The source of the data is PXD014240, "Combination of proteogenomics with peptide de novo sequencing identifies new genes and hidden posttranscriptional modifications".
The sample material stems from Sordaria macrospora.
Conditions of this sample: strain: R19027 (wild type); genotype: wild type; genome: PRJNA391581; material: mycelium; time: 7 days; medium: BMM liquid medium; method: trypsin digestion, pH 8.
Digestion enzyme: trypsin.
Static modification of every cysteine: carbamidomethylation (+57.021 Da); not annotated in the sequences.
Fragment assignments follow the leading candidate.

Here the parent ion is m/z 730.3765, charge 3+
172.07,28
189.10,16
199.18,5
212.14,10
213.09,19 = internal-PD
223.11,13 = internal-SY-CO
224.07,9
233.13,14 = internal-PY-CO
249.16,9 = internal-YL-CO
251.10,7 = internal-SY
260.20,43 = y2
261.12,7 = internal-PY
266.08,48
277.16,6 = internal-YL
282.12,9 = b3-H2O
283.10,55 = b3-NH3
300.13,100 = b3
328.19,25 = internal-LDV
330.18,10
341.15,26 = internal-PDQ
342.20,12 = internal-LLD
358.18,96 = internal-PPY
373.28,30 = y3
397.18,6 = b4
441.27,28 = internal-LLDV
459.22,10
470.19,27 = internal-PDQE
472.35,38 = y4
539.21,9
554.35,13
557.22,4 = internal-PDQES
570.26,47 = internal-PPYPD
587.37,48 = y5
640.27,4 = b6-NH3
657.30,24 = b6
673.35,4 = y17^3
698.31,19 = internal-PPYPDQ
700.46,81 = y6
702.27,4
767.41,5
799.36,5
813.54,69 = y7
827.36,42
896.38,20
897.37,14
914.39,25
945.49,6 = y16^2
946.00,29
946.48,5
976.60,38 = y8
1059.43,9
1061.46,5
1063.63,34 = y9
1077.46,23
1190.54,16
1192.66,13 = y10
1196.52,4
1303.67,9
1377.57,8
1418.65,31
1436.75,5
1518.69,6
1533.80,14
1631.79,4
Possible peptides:
* NGQPPYPDQESYLLDVLLK [near certain]
Chemical formula: C100H153N23O32; Theoretical neutral mass: 2188.1052 Da; Bond coverage: 13 of 18; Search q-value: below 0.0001; Species: Sordaria macrospora; Precursor neutral mass: 2188.108 Da